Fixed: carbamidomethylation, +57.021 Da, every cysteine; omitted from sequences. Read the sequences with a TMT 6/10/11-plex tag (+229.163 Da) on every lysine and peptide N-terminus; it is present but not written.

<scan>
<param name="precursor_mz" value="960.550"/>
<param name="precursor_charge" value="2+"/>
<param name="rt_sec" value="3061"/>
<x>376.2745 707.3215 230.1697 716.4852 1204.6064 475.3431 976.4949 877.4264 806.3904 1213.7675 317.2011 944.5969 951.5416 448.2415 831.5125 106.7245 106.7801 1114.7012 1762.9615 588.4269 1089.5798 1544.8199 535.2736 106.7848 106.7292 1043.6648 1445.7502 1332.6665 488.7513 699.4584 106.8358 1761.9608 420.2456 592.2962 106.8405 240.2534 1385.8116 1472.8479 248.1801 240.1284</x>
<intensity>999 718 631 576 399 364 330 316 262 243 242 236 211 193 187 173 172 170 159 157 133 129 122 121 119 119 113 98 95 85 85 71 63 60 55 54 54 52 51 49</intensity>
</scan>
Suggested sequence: SMSGDVAVLDQLVK
Reliability: 0.99
Other candidates: -
PTMs: only the fixed ones; Share of listed intensity explained: 86%; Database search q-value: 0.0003; Source protein: Pyridoxal phosphate-dependent aminotransferase family protein (DQK91_13205, A0A6P1ZG08); Species: Oceanidesulfovibrio marinus; Measured neutral mass: 1919.085 Da; Specificity: one end was not made by the enzyme
Annotated peaks: whole tag = 230.1697; b1 = 317.2011; y1 = 376.2745; a2 = 420.2456; b2 = 448.2415; y2 = 475.3431; b3 = 535.2736; y3 = 588.4269; b4 = 592.2962; y4-17 = 699.4584; b5 = 707.3215; y4 = 716.4852; b6 = 806.3904; y5 = 831.5125; b7 = 877.4264; y6 = 944.5969; precursor-18(2+) = 951.5416; b8 = 976.4949; y7 = 1043.6648; b9 = 1089.5798; y8 = 1114.7012; b10 = 1204.6064; y9 = 1213.7675; b11 = 1332.6665; y11 = 1385.8116; b12 = 1445.7502; y12 = 1472.8479; b13 = 1544.8199

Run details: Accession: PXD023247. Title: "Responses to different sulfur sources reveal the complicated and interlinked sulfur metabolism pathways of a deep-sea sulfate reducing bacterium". The origin of the sample is Oceanidesulfovibrio marinus. Experimental condition: run type: fraction series; strain: CS1; material: cells. Proteolysis: trypsin. Fragmentation was carried out by HCD, with Q Exactive Plus as the instrument.